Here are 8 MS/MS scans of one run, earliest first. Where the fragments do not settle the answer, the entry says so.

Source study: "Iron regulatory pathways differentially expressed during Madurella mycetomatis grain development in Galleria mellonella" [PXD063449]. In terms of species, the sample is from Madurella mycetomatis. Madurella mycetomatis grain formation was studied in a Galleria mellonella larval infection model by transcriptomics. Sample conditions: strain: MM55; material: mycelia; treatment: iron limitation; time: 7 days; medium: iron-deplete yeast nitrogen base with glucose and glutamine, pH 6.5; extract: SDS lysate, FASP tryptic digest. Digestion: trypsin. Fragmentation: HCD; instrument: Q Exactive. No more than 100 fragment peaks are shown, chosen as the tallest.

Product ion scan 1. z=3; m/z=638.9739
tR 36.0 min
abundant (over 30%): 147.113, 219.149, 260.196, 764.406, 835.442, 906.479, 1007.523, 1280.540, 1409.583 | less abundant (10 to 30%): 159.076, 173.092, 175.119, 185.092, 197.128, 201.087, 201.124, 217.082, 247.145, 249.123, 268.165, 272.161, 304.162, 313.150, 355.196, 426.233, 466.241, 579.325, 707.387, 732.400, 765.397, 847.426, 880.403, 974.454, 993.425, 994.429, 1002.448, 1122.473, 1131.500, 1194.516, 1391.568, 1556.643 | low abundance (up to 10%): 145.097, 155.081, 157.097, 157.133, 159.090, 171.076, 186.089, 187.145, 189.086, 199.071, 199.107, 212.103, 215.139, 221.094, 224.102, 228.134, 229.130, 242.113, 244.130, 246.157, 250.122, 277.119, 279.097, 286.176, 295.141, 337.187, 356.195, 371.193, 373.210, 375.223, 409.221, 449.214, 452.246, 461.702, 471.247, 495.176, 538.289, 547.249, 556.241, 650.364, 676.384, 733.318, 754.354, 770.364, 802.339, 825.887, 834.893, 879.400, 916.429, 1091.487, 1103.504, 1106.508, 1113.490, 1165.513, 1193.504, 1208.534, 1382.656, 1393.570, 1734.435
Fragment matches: 147.113 [y1], 219.149 [a2], 229.130 [b2-H2O], 247.145 [b2], 260.196 [y2], 375.223 [y3], 538.289 [y4], 754.354 [y6], 770.364 [y13++], 825.887 [y14-H2O++], 834.893 [y14++]
Peptide matches:
1. VFESAENDRISEYDLK - 0.85
Backbone bonds with an ion: 7 of 15
Termini: one end was not made by the enzyme

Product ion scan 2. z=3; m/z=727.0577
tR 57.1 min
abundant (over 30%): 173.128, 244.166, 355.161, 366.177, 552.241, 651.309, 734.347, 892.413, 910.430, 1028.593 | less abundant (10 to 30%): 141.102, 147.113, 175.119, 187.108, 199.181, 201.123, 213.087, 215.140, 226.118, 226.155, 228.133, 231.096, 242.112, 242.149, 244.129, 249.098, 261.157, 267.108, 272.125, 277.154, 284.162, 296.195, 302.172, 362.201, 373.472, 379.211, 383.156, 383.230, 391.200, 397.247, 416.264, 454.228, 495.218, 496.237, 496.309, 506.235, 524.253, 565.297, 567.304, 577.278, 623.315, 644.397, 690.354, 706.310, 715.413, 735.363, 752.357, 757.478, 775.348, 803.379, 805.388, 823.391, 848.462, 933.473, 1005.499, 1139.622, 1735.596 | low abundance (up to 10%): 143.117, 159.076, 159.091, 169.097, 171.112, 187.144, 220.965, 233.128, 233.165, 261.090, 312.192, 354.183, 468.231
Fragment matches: 147.113 [y1], 159.076 [internal AS], 187.144 [internal IT-CO], 201.123 [a2], 215.140 [internal IT], 226.155 [y2-H2O], 242.149 [internal LQ], 244.166 [y2], 249.098 [internal EH-H2O], 267.108 [internal EH], 272.125 [internal N(deam)GV], 284.162 [internal SIT-H2O], 302.172 [internal SIT], 366.177 [b3], 495.218 [b4], 552.241 [b5], 623.315 [a6], 644.397 [y6], 651.309 [b6], 734.347 [b7-H2O], 752.357 [b7], 757.478 [y7], 805.388 [b8-H2O], 823.391 [b8], 892.413 [b9-H2O], 910.430 [b9], 1005.499 [b10-H2O], 1028.593 [y10], 1139.622 [y11-NH3]
Peptide matches:
1. VEHEGVTASLQN(deam)GVLSITVPK - 0.90
Backbone bonds with an ion: 12 of 20

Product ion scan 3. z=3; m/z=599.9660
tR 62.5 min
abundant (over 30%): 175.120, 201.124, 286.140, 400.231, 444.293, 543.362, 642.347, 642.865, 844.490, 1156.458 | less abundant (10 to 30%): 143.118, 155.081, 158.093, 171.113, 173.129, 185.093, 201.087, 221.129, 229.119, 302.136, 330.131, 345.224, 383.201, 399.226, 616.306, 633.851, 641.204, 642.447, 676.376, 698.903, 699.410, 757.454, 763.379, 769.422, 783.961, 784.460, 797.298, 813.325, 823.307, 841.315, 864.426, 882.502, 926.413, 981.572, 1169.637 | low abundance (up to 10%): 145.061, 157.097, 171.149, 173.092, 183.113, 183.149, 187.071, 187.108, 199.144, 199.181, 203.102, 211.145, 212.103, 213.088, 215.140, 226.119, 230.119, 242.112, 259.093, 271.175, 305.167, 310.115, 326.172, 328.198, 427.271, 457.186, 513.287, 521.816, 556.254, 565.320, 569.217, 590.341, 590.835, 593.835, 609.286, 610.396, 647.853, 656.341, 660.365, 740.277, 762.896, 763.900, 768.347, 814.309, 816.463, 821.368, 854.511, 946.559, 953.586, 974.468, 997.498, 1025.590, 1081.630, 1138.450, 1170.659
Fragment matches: 145.061 [b2], 158.093 [y1-NH3], 175.120 [y1], 271.175 [y2-NH3], 302.136 [internal SDV], 328.198 [y3-NH3], 345.224 [y3], 427.271 [y4-NH3], 444.293 [y4], 543.362 [y5], 641.204 [b6], 647.853 [y12++], 740.277 [b7], 757.454 [y7], 762.896 [y14++], 813.325 [a8], 823.307 [b8-H2O], 841.315 [b8], 844.490 [y8], 1138.450 [b11-H2O], 1156.458 [b11]
Peptide matches:
1. SGETEDVTISDVVVGIR plus a sodium ion in place of a proton (+21.982 Da), site not determined - 0.90

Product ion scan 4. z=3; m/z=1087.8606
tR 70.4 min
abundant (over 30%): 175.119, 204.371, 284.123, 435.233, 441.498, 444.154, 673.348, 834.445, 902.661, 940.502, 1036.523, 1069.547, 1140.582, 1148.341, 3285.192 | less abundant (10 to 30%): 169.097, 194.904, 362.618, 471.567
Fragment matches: 175.119 [y1], 284.123 [internal PAD], 435.233 [y3], 444.154 [internal PADC(cam)], 673.348 [y5], 940.502 [y8], 1069.547 [y9], 1140.582 [y10]
Peptide matches:
1. SLPADC(cam)ILASNSSSLTTAEMAAEGPLTHPYR isolated at M+1 - 0.60

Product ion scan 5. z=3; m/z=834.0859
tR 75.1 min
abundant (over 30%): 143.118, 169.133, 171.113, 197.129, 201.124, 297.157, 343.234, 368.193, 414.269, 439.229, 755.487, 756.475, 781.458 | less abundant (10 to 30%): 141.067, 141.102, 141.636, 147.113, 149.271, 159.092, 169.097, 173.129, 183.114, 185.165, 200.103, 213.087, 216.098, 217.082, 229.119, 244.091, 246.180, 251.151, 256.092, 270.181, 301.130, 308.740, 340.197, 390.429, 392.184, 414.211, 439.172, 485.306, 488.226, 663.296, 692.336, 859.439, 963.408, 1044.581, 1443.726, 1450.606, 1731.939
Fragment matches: 143.118 [a2], 147.113 [y1], 159.092 [imm(W)], 171.113 [b2], 246.180 [y2], 270.181 [b3], 297.157 [internal PAQ], 343.234 [y3], 368.193 [internal PAQA], 414.211 [internal IYH], 414.269 [y4], 439.172 [internal HWD], 439.229 [internal PAQAA], 485.306 [y5], 781.458 [y8], 1443.726 [y13]
Peptide matches:
1. GLVTDSAIYHWDVFDPAQAAPVK - 0.90
Backbone bonds with an ion: 9 of 22
Termini: one end was not made by the enzyme

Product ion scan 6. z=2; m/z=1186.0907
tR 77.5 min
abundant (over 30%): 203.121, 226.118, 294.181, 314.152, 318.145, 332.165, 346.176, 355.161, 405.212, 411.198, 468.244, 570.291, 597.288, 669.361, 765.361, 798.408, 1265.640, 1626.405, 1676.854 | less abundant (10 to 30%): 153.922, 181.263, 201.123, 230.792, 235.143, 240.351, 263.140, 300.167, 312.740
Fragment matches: 201.123 [b2], 226.118 [internal PAG], 294.181 [y2], 314.152 [b3-H2O], 332.165 [b3], 355.161 [internal PQE], 405.212 [y3-H2O], 411.198 [internal GQPQ], 468.244 [internal PQEI], 570.291 [y4], 597.288 [internal PQEIE], 669.361 [y5], 798.408 [y6], 1265.640 [y10]
Peptide matches:
1. LSMVYTPAGGQPQEIEVFEFK isolated at M+1 - 0.90
Backbone bonds with an ion: 7 of 20

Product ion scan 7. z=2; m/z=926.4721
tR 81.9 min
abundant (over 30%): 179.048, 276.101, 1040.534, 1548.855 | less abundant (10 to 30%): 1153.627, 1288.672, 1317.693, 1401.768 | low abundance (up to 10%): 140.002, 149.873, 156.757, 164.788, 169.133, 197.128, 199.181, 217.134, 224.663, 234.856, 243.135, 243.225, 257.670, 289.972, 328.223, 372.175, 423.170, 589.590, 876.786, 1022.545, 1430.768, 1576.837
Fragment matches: 179.048 [y1], 276.101 [y2], 423.170 [y3], 1040.534 [b9], 1153.627 [b10], 1576.837 [b13]
Peptide matches:
1. GIINLREEDIYLFPC(cam) - 0.80

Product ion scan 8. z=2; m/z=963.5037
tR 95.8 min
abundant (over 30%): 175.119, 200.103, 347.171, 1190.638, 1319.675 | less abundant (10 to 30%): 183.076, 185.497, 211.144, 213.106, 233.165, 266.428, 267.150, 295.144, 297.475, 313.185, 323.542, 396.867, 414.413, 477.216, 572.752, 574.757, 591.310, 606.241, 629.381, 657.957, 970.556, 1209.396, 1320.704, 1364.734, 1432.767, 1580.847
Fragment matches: 175.119 [y1], 183.076 [b2-NH3], 200.103 [b2], 211.144 [internal PL], 267.150 [internal FF-CO], 295.144 [internal FF], 347.171 [b3], 477.216 [b4-NH3], 591.310 [y5], 1190.638 [y10], 1319.675 [y11], 1432.767 [y12]
Peptide matches:
1. AQFFIEPLFLESTLDR - 0.90
Backbone bonds with an ion: 7 of 15
Termini: one end was not made by the enzyme